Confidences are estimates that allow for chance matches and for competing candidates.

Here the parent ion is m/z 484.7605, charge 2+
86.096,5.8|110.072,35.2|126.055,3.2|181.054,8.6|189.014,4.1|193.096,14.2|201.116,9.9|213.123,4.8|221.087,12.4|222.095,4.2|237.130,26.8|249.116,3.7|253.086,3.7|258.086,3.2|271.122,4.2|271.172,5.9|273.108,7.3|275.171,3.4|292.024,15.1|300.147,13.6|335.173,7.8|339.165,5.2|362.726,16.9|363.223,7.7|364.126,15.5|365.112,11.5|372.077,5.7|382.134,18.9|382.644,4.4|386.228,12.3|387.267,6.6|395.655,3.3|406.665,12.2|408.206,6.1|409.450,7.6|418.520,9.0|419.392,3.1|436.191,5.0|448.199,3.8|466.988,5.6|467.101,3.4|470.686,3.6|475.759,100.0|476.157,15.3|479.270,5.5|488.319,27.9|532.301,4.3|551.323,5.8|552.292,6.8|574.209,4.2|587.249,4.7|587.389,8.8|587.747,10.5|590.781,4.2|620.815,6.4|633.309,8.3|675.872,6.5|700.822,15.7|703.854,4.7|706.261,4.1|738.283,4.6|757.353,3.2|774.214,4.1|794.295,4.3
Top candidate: EDHVTVIR (probable, 95%)
PTMs: none; Monoisotopic mass: 967.5087 Da; Precursor mass error: -2.3 ppm; Cleavages seen: 4 of 7; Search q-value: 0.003; Protein: 14-3-3-like protein (L484_012741, W9R7X5)
Ions assigned:
86.096,5.8 (imm(L/I))|110.072,35.2 (imm(H))|126.055,3.2 (?)|181.054,8.6 (?)|189.014,4.1 (?)|193.096,14.2 (?)|201.116,9.9 (?)|213.123,4.8 (?)|221.087,12.4 (?)|222.095,4.2 (?)|237.130,26.8 (?)|249.116,3.7 (?)|253.086,3.7 (?)|258.086,3.2 (?)|271.122,4.2 (?)|271.172,5.9 (y2-NH3)|273.108,7.3 (?)|275.171,3.4 (?)|292.024,15.1 (?)|300.147,13.6 (?)|335.173,7.8 (?)|339.165,5.2 (?)|362.726,16.9 (y6 2+)|363.223,7.7 (?)|364.126,15.5 (b3-H2O)|365.112,11.5 (?)|372.077,5.7 (?)|382.134,18.9 (b3)|382.644,4.4 (?)|386.228,12.3 (?)|387.267,6.6 (y3)|395.655,3.3 (?)|406.665,12.2 (?)|408.206,6.1 (?)|409.450,7.6 (?)|418.520,9.0 (?)|419.392,3.1 (?)|436.191,5.0 (?)|448.199,3.8 (?)|466.988,5.6 (?)|467.101,3.4 (?)|470.686,3.6 (?)|475.759,100.0 (p-H2O 2+)|476.157,15.3 (?)|479.270,5.5 (?)|488.319,27.9 (y4)|532.301,4.3 (?)|551.323,5.8 (?)|552.292,6.8 (?)|574.209,4.2 (?)|587.249,4.7 (?)|587.389,8.8 (y5)|587.747,10.5 (?)|590.781,4.2 (?)|620.815,6.4 (?)|633.309,8.3 (?)|675.872,6.5 (?)|700.822,15.7 (?)|703.854,4.7 (?)|706.261,4.1 (?)|738.283,4.6 (?)|757.353,3.2 (?)|774.214,4.1 (?)|794.295,4.3 (?)

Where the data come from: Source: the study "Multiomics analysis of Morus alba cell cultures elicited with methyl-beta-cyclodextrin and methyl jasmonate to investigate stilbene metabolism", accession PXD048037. Organism of origin: Morus alba. Conditions of this sample: material: suspension culture cells; extract: total protein, phenol extraction, tryptic digest. The peptides come from proteins digested with trypsin. For these measurements the instrument was 6550 iFunnel Q-TOF LC/MS and fragmentation was done by CID.